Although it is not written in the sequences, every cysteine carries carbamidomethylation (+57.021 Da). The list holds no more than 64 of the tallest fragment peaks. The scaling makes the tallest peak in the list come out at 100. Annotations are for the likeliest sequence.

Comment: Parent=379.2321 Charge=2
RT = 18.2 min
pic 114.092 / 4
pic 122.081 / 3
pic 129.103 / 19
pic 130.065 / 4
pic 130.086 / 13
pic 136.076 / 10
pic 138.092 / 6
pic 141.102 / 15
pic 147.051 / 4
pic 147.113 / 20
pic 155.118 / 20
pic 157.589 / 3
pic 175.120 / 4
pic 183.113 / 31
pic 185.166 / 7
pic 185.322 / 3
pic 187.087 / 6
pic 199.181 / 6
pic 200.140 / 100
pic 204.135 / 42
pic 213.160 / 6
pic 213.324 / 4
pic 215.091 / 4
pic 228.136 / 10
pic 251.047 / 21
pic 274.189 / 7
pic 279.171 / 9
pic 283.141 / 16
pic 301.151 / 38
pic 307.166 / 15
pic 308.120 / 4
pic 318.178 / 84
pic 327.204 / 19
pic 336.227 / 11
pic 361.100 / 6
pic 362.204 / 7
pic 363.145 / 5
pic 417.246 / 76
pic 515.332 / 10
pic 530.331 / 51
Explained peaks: 129.103 -> y(1)-H2O; 130.086 -> y(1)-NH3; 147.113 -> y(1); 185.166 -> internal IV-CO; 200.140 -> a(2); 204.135 -> y(2); 213.160 -> internal IV; 228.136 -> b(2); 301.151 -> y(3)-NH3; 318.178 -> y(3); 327.204 -> internal IVN; 417.246 -> y(4); 530.331 -> y(5)
Best candidate: NLIVNGK [99%]
Elemental formula: C33H60N10O10; Monoisotopic mass: 756.4494 Da; Matched intensity: 67%; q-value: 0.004; Protein: Choice-of-anchor A domain-containing protein (ACA1_164810, L8GRM4); Protein positions: 345-351; Species: Acanthamoeba castellanii; Termini: one end was not made by the enzyme

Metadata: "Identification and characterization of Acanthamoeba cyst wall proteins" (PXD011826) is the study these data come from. Derived from Acanthamoeba castellanii str. Neff. Sample details: strain: Neff; material: purified mature cyst walls. The protease here was trypsin.